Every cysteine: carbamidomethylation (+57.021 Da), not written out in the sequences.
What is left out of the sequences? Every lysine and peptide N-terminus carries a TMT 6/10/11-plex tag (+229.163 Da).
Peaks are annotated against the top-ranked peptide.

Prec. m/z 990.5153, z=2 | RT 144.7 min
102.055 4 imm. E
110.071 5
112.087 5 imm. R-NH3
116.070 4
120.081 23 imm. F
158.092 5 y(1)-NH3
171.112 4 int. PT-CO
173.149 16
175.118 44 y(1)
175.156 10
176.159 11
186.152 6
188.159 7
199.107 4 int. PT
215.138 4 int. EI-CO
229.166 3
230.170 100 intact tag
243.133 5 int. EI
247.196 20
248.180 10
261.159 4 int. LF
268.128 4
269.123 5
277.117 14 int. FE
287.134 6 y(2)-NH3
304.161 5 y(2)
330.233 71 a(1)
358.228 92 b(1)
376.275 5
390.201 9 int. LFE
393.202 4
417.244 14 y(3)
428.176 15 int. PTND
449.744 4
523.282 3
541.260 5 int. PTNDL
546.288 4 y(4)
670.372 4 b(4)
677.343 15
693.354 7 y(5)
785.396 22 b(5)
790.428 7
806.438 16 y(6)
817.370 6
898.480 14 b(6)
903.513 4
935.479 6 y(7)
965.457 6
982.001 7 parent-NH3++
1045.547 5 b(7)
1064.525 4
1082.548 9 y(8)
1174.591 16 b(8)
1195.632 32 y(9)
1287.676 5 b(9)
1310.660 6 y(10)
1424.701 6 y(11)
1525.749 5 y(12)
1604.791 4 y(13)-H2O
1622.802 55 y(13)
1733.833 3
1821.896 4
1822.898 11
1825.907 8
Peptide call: QPTNDLFEIFEIER (confident)
Modified residues: only the fixed ones
Error: -2.1 ppm
Cleavages seen: 13 of 13
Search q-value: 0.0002
Source protein: Nephronectin (Npnt, Q91V88)
Taxon: Mus musculus

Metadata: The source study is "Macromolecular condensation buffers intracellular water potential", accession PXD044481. The sample was sourced from Mus musculus. The sample: material: primary lung fibroblasts; tmt channels: control, hypoosmotic, hyperosmotic, low temperature, high temperature (duplicates) mixed in one run. The proteins were cleaved with trypsin. Acquisition: HCD on Q Exactive.